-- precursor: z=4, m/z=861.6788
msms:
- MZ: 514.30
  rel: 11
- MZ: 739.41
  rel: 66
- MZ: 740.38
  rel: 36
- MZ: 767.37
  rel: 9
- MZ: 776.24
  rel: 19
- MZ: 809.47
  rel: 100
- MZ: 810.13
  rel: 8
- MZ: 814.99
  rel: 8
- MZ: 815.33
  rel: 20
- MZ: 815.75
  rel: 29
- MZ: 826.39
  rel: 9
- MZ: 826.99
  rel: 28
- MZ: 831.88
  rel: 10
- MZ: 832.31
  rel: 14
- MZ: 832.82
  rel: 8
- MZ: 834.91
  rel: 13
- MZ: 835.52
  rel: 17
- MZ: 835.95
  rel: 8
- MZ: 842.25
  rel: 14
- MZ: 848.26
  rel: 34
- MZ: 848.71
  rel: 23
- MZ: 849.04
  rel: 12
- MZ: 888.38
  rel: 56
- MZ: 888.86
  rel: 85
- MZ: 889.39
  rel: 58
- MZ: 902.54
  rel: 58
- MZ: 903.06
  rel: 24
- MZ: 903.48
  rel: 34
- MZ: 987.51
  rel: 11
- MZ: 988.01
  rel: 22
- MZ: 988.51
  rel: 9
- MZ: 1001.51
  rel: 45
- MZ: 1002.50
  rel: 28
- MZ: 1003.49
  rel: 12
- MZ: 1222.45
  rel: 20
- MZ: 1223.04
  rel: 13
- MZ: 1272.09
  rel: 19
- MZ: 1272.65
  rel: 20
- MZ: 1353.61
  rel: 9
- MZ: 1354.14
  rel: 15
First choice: [TMTpro]-HRDDAIEDYGWIPTPDGTVVYPQPNGAR
Match probability: 90%
Other candidates: none in contention
Formula: C147[13C]7H228N40[15N]2O48
Theoretical neutral mass: 3442.6867 Da
Error: -0.2 ppm
Share of listed intensity explained: 45%
Species: Streptomyces formicae
Precursor neutral mass: 3442.686 Da
Stretches of unproven order: H1-W11, P13-T14, P15-V19, P22-Q23, P24-R28
Labelled peaks: 514.30 y5 | 739.41 y7 | 740.38 y7 isotope | 815.33 b19^3 | 832.31 b11^2 | 834.91 y16^2 | 848.26 b20^3 | 888.86 b12^2 | 902.54 y8 | 987.51 b14^2 | 1001.51 y9 | 1002.50 y9 isotope | 1222.45 b19^2 | 1272.09 b20^2 | 1353.61 b21^2

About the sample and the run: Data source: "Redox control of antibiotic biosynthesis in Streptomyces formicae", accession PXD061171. The sample originates from Streptomyces formicae. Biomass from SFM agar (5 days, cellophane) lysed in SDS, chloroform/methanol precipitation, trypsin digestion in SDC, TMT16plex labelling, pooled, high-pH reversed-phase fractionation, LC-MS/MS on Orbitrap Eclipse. Experimental condition: material: whole-cell biomass; medium: SFM agar; time: 5 days growth. Proteolysis was carried out with trypsin. The fragmentation method was CID, and the measurements were made on Orbitrap Eclipse. Fragments were measured at unit resolution, so match them within 0.5 m/z.